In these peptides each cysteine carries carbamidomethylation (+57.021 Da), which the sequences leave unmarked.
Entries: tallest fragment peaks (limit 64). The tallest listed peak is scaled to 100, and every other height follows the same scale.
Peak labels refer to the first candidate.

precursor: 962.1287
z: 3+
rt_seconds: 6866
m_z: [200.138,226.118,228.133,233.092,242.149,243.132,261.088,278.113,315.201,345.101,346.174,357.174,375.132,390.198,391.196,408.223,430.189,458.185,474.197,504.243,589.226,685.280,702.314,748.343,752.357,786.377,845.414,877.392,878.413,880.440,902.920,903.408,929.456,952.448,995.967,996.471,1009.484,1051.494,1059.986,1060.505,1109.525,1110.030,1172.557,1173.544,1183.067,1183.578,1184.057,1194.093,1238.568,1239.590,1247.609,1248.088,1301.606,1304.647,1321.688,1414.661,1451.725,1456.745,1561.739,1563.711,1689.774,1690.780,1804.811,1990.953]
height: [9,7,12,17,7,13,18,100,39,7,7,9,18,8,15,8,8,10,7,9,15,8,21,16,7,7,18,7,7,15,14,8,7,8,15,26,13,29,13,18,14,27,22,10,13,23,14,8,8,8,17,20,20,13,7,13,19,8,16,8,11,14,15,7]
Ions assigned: int. NI-CO = 200.14, int. NI = 228.13, int. IE = 243.13, b2-NH3+ = 261.09, b2+ = 278.11, int. NIE = 357.17, int. IEF = 390.20, b3+ = 391.20, y3+ = 408.22, int. QSVD = 430.19, int. NIEF = 504.24, y6+ = 752.36, y14++ = 845.41, b7-NH3+ = 877.39, y7+ = 880.44, y15++ = 902.92, y16++ = 952.45, y17++ = 995.97, y17++ isotope = 996.47, y8+ = 1009.48, y18-NH3++ = 1051.49, y18++ = 1059.99, y19++ = 1109.53, y19++ isotope = 1110.03, y9+ = 1172.56, y20++ = 1183.07, y20++ isotope = 1183.58, y21-H2O++ = 1238.57, y21++ = 1247.61, y10+ = 1301.61, y11+ = 1414.66, y12+ = 1561.74, y15+ = 1804.81, y17+ = 1990.95
Likeliest peptide: YNIEFVQSVDGAFLEYEKQSENFK 99%
PTMs: none
Elemental formula: C132H190N30O43
Theoretical neutral mass: 2883.3603 Da
Explained intensity: 61%
Precursor neutral mass: 2883.364 Da

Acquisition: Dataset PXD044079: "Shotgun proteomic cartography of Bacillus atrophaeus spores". Derived from Bacillus atrophaeus ATCC 9372. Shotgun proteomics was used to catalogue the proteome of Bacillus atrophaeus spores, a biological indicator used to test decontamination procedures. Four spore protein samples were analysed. Sample conditions: strain: ATCC 9372; material: spores; extract: SDS-PAGE single band, trypsin digest. Digestion was done with trypsin. Data acquired on Q Exactive HF.